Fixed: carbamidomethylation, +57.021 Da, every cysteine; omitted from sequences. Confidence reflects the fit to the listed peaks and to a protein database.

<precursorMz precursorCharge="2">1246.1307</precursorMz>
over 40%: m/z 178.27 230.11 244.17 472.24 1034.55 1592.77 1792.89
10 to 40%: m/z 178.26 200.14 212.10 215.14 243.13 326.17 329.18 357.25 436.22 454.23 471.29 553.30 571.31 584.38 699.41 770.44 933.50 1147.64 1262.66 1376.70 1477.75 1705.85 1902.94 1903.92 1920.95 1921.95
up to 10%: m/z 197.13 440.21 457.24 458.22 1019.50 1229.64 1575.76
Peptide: EITQVQSLDTNDITYADLNLPK
Confidence: almost certain
Other possibilities: none
Mass error: -0.8 ppm
Intensity explained: 77%
Bonds covered: 17 of 21
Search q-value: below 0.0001
Measured neutral mass: 2490.247 Da
Fragment assignments: 1592.77 -> y14, 230.11 -> TQ internal, 244.17 -> y2, 1034.55 -> y9, 472.24 -> b4, 571.31 -> b5, 454.23 -> b4-H2O, 553.30 -> b5-H2O, 1921.95 -> y17 isotope, 584.38 -> y5, 770.44 -> y7, 933.50 -> y8, 215.14 -> a2, 1903.92 -> y17-NH3, 1376.70 -> y12, 329.18 -> TQV internal, 326.17 -> b3-H2O, 1477.75 -> y13, 1705.85 -> y15, 699.41 -> y6, 243.13 -> b2, 357.25 -> y3, 212.10 -> TQ-H2O internal, 1920.95 -> y17, 1147.64 -> y10, 1902.94 -> y17-H2O, 471.29 -> y4, 1262.66 -> y11, 1575.76 -> y14-NH3, 457.24 -> TQVQ internal

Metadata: Putamen and entorhinal cortex patches lysed in RIPA; 5 µg protein short SDS-PAGE, in-gel trypsin digestion, peptide extraction; label-free LC-MS/MS on Orbitrap Fusion Lumos. Experimental condition: organism: Papio (baboon). Protease for the digest: trypsin. Precursors were fragmented using HCD; instrument: Orbitrap Fusion Lumos.